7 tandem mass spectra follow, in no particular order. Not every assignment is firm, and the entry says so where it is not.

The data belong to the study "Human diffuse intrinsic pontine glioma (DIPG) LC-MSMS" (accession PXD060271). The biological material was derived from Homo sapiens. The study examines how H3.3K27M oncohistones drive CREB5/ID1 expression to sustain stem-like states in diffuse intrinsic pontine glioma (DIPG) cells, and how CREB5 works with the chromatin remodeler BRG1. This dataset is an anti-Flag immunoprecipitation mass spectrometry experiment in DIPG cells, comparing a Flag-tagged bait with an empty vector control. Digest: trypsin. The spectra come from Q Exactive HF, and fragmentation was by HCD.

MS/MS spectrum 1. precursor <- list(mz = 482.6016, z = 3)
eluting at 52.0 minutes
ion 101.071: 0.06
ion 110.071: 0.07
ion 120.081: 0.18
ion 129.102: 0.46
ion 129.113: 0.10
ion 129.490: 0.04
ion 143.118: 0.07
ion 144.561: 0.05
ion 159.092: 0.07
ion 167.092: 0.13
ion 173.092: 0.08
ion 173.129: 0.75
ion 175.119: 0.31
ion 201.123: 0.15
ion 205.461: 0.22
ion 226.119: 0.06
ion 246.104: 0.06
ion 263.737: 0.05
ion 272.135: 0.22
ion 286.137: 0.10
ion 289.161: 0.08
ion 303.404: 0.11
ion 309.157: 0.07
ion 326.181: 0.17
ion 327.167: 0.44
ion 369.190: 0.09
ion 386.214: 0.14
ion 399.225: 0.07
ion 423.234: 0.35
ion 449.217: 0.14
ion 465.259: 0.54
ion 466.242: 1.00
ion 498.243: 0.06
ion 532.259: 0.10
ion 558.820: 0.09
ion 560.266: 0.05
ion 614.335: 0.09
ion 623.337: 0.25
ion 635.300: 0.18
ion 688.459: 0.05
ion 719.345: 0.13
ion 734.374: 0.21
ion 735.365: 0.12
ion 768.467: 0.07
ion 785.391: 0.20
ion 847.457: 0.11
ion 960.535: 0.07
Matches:
#1 TVEGVLIVHEH(+57.02)R: weak
#2 TVEGVLIVHE(+57.02)HR: very weak
These differ only in where the modification sits.
Fragment assignments, assuming the first:
110.071 → imm H
129.113 → imm R
173.129 → a2
175.119 → y1
201.123 → b2
399.225 → int(EGVL)
498.243 → y3
558.820 → y9(2+)
614.335 → y10-H2O(2+)
623.337 → y10(2+)
635.300 → y4
734.374 → y5
847.457 → y6
960.535 → y7

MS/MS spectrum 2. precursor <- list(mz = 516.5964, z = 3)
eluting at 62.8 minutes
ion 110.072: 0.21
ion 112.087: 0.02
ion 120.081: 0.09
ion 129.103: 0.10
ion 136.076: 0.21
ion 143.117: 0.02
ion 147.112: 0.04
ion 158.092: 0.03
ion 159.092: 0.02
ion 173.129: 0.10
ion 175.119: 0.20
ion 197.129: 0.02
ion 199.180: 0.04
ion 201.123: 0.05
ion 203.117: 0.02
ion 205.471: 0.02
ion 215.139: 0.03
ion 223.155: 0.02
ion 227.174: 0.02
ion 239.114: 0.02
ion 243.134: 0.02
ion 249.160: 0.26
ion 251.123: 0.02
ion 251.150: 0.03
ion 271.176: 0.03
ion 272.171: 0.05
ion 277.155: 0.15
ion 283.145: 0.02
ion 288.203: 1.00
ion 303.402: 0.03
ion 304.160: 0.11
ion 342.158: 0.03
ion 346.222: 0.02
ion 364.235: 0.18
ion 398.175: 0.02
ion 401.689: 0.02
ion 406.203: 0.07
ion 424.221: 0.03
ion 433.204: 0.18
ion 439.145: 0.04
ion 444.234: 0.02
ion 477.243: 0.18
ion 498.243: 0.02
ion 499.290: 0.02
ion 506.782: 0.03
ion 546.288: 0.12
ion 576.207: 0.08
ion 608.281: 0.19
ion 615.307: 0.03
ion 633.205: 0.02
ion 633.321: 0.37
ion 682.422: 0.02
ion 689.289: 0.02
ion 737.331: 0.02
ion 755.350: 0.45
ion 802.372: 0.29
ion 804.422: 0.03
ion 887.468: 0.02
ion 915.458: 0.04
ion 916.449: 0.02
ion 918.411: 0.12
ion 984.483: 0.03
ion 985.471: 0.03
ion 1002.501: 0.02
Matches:
#1 LIHPDED(-18.01)ISLEER: very weak
#2 LIHPD(-18.01)EDISLEER: very weak
#3 LIHPDE(-18.01)DISLEER: very weak
These differ only in where the modification sits.
Fragment assignments, assuming the first:
110.072 → imm H
112.087 → imm R-NH3
158.092 → y1-NH3
175.119 → y1
199.180 → a2
227.174 → b2
304.160 → y2
346.222 → b3-H2O
364.235 → b3
401.689 → b7(2+)
433.204 → y3
439.145 → int(PDED(-18.01))
546.288 → y4
615.307 → y5-H2O
633.321 → y5
802.372 → b7
887.468 → a8
915.458 → b8
984.483 → b9-H2O

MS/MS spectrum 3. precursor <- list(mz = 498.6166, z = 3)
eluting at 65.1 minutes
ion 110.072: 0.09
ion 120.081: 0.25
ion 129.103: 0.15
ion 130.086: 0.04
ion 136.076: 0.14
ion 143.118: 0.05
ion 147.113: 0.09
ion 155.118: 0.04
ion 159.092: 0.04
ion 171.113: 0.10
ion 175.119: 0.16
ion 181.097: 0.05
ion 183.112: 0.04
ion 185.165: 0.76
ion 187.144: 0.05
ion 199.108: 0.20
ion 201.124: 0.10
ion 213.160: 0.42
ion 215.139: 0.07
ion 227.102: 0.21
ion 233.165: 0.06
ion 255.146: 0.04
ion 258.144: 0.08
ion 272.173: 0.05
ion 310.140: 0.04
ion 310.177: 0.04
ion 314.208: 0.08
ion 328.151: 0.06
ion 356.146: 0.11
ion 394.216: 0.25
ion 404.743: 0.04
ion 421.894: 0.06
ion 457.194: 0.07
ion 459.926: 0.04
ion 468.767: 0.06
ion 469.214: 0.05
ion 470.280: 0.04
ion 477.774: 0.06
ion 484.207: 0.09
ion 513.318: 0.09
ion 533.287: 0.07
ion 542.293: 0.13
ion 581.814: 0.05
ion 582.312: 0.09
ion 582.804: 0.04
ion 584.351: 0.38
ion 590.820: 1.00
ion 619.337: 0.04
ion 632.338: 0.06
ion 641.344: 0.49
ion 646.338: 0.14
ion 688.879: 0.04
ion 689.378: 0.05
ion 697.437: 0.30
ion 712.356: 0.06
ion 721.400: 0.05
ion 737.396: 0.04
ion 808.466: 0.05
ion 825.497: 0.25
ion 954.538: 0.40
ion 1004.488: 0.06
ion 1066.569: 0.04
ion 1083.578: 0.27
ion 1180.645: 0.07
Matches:
#1 VLTPEEQLAD(-18.01)KLR: strong
Fragment assignments:
171.113 → int(TP-CO)
175.119 → y1
181.097 → int(TP-H2O)
185.165 → a2
187.144 → int(LT-CO)
199.108 → int(TP)
213.160 → b2
215.139 → int(LT)
227.102 → int(PE)
310.140 → int(TPE-H2O)
314.208 → b3
328.151 → int(TPE)
356.146 → int(PEE)
394.216 → y10(3+)
457.194 → int(TPEE)
468.767 → y8-H2O(2+)
477.774 → y8(2+)
484.207 → int(PEEQ)
513.318 → y4
533.287 → y9-H2O(2+)
542.293 → y9(2+)
581.814 → y10-H2O(2+)
582.312 → y10-NH3(2+)
584.351 → y5
590.820 → y10(2+)
632.338 → y11-H2O(2+)
641.344 → y11(2+)
688.879 → y12-H2O(2+)
689.378 → y12-NH3(2+)
697.437 → y6
808.466 → y7-NH3
825.497 → y7
954.538 → y8
1083.578 → y9

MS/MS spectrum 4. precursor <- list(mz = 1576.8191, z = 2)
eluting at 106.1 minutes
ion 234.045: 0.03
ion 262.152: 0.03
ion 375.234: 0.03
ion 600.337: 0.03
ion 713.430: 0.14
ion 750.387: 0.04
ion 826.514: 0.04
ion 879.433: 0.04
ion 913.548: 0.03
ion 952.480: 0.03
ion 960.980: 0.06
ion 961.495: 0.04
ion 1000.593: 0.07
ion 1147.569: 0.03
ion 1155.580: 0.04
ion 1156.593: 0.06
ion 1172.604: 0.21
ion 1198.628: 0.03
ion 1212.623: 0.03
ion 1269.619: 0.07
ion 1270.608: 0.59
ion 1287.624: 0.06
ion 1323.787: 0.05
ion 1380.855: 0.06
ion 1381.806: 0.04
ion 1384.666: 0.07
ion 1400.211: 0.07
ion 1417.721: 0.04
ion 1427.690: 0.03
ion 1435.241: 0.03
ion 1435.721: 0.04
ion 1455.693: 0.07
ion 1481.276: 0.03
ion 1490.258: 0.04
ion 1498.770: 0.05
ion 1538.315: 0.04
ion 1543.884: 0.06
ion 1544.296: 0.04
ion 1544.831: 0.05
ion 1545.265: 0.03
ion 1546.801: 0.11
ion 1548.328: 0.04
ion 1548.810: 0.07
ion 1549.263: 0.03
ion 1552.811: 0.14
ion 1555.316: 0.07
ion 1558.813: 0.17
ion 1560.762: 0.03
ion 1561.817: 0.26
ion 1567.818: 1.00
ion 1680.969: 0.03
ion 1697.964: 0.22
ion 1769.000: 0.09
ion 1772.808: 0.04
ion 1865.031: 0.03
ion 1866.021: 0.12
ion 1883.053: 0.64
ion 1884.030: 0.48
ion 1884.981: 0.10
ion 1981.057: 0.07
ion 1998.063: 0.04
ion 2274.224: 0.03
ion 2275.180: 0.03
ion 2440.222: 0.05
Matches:
#1 LVAAPLFELYDNAPGYGPIISSLPQLLSR + a calcium ion in place of two protons (+37.947 Da) (site open): strong
Fragment assignments:
262.152 → y2
375.234 → y3
713.430 → y6
826.514 → y7
879.433 → b8
913.548 → y8
1000.593 → y9
1155.580 → b10
1270.608 → b11
1323.787 → y12
1384.666 → b12
1427.690 → a13
1435.241 → y26(2+)
1455.693 → b13
1543.884 → y14
1567.818 → prec-H2O(2+)
1697.964 → y16
1769.000 → y17
1772.808 → b16
1865.031 → y18-H2O
1866.021 → y18-NH3
1883.053 → y18
1981.057 → y19-NH3
1998.063 → y19
2274.224 → y21
2440.222 → b23

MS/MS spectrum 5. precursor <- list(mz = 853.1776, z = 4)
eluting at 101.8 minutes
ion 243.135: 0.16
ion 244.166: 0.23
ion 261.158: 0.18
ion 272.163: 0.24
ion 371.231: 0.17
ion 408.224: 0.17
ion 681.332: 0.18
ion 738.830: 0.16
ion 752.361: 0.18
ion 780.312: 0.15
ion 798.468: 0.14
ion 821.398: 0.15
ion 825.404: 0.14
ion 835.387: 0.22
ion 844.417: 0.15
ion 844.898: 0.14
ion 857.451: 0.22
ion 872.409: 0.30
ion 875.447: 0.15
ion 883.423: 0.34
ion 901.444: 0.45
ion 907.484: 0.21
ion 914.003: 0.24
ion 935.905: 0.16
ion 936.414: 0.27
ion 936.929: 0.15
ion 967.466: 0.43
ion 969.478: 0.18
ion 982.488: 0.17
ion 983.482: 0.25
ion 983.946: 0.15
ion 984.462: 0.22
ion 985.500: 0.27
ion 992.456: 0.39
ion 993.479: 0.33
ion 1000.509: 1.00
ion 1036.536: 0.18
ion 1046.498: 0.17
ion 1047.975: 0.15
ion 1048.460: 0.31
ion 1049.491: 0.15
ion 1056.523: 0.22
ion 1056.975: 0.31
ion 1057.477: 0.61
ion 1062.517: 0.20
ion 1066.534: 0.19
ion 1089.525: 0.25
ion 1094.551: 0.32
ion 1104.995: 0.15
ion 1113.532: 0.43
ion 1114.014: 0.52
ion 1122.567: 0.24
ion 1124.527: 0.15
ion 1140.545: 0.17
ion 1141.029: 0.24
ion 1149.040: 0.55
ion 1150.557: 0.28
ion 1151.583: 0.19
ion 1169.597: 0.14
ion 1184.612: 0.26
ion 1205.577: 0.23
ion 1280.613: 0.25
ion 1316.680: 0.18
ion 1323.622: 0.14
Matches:
#1 KPPTFGDASVIALELLNSGYEFDEGSIIFNK + a potassium ion in place of a proton (+37.956 Da) (site open): weak
Fragment assignments:
243.135 → int(LE)
261.158 → y2
371.231 → int(ASVI)
408.224 → y3
883.423 → b9-H2O
901.444 → b9
907.484 → y8
935.905 → y16(2+)
936.414 → y16(2+) 13C
982.488 → b10-H2O
983.482 → b10-NH3
983.946 → y17-NH3(2+)
992.456 → y17(2+)
1000.509 → b10
1047.975 → y18-H2O(2+)
1048.460 → y18-NH3(2+)
1056.975 → y18(2+)
1057.477 → y18(2+) 13C
1104.995 → y19-NH3(2+)
1113.532 → y19(2+)
1140.545 → y20-NH3(2+)
1149.040 → y20(2+)
1151.583 → y10-H2O
1169.597 → y10
1184.612 → b12
1205.577 → y21(2+)

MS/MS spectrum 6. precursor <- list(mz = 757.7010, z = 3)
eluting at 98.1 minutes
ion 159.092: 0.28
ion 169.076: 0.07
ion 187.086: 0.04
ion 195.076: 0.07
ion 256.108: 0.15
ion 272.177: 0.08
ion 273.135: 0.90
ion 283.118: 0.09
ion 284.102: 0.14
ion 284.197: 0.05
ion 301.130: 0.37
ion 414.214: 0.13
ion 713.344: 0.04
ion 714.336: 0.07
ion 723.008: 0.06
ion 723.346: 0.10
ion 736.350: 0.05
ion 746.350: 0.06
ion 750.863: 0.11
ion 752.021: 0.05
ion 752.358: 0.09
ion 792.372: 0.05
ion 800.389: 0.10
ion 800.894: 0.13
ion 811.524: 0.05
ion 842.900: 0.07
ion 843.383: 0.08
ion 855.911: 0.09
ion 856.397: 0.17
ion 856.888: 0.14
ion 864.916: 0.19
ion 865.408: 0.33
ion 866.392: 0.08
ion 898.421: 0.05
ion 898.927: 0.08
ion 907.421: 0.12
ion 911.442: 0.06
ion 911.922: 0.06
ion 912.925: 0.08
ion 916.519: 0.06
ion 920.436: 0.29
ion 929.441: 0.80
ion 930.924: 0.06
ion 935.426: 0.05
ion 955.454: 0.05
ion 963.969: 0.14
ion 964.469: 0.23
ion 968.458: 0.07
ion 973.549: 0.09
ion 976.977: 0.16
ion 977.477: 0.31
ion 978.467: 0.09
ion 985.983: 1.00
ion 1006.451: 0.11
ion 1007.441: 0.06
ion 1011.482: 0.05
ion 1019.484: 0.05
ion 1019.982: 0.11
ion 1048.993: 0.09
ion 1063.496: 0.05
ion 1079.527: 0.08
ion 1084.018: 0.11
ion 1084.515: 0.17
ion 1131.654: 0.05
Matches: unassigned

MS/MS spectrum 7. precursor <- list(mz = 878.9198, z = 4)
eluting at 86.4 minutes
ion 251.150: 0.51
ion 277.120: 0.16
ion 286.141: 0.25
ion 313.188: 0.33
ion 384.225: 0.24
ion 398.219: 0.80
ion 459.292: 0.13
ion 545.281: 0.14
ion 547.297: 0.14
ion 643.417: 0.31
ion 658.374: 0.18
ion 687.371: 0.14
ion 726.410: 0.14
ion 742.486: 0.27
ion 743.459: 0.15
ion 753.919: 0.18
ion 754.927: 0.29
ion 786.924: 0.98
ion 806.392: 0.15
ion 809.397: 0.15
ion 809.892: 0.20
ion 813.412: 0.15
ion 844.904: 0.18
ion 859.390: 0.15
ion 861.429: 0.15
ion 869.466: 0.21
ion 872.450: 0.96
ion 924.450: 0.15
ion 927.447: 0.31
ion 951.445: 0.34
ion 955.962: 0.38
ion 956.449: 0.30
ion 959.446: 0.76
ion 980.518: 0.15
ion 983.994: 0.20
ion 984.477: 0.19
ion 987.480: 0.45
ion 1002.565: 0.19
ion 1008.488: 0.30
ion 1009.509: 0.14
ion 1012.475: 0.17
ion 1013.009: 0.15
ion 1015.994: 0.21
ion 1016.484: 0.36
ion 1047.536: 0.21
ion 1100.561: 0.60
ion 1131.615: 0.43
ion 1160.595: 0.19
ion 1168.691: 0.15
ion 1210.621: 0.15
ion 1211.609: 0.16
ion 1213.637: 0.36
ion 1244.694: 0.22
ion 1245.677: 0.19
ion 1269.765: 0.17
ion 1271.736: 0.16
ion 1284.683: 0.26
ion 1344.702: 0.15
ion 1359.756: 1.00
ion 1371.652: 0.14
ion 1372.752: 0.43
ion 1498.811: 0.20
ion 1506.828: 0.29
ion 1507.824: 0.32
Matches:
#1 AIQAYGM(+15.99)KPHDIFEANDLFENGNMTQVQTTL: weak
Fragment assignments:
313.188 → b3
384.225 → b4
547.297 → b5
809.397 → b14(2+)
809.892 → b14(2+) 13C
844.904 → b15(2+)
861.429 → b8-H2O
959.446 → b17(2+)
1015.994 → b18(2+)